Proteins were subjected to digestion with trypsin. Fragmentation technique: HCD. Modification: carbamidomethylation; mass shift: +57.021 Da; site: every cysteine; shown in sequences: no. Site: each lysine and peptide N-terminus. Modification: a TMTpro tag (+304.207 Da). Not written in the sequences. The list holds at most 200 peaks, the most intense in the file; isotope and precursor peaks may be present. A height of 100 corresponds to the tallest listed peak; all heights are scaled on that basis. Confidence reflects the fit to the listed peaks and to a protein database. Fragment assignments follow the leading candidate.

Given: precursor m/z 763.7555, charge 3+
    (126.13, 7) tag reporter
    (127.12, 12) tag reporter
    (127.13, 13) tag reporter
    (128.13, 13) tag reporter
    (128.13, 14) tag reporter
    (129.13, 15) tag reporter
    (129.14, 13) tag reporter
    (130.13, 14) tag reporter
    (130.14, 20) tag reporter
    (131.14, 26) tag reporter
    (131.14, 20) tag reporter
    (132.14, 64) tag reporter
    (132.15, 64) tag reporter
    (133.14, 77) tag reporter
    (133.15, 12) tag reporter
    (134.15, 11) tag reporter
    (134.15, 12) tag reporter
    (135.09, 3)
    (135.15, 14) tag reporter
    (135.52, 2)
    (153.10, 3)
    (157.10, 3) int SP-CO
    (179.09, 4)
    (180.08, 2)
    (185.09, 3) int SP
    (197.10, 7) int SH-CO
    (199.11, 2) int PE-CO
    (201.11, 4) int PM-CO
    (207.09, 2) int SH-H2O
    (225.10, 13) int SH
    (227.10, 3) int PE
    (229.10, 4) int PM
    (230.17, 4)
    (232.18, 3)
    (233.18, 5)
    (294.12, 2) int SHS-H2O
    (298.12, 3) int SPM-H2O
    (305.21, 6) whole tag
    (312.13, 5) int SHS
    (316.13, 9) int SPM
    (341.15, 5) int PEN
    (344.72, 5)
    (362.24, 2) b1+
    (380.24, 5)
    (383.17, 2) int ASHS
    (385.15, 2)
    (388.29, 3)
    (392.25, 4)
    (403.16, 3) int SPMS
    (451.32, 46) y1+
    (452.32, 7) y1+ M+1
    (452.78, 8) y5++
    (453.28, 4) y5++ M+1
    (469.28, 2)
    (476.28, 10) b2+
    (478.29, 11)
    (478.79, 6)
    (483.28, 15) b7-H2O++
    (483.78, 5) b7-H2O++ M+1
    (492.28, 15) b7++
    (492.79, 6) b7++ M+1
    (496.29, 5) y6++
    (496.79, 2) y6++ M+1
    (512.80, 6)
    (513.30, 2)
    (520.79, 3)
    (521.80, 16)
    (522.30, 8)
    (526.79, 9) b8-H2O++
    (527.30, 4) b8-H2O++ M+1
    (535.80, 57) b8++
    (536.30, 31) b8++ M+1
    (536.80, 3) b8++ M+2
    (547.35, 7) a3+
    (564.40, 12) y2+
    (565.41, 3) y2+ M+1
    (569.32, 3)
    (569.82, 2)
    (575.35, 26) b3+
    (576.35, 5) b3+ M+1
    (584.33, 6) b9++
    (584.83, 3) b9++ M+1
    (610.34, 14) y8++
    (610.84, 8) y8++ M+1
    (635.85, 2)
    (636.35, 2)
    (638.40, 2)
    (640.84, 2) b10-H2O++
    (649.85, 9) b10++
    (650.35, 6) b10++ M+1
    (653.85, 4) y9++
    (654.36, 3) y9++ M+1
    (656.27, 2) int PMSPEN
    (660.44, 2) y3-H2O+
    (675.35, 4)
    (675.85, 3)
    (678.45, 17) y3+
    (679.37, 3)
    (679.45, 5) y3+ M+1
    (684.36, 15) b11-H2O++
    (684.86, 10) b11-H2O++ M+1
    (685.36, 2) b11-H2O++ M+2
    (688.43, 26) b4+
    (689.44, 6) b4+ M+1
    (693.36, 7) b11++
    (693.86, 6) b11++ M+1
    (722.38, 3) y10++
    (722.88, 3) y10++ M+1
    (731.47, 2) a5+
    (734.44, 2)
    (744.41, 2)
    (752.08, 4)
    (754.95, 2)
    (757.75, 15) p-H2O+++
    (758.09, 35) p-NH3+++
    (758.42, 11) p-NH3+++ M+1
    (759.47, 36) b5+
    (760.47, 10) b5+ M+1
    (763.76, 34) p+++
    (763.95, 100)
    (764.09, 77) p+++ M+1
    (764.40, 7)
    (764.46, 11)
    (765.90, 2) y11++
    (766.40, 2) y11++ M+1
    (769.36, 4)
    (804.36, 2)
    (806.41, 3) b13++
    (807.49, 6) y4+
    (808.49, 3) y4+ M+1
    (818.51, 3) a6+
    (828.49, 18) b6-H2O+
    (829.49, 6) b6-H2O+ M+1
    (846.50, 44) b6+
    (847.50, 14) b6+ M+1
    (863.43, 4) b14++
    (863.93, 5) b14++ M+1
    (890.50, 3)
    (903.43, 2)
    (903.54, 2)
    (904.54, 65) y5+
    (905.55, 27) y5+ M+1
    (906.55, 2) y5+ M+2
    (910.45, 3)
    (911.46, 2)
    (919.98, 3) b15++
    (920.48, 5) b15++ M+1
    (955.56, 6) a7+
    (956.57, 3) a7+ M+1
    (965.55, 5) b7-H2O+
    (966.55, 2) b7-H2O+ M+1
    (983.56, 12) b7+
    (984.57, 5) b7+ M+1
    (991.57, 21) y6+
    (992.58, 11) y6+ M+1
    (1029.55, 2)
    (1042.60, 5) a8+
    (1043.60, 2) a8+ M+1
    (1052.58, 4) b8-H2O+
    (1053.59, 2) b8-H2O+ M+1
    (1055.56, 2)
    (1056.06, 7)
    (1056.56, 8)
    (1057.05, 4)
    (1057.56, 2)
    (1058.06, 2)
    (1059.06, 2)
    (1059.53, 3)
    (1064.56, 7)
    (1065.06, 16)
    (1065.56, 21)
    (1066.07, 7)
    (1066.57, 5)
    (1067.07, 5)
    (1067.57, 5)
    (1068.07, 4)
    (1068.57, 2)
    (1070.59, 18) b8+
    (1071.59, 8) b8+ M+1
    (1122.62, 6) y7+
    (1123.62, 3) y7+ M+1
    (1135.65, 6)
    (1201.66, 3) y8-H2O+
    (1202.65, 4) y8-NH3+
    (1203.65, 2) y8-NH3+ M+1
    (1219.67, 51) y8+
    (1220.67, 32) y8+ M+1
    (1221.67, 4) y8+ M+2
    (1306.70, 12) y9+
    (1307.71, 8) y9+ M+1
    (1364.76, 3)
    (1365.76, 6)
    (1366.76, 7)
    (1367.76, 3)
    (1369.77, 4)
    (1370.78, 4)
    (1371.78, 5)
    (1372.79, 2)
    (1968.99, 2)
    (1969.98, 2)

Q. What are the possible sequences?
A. GNVLASHSPMSPENIK (very strong, 99%)

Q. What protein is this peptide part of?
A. Dedicator of cytokinesis protein 3 (Dock3, Q8CIQ7), residues 1645 to 1660.

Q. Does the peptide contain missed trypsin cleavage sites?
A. Zero missed sites.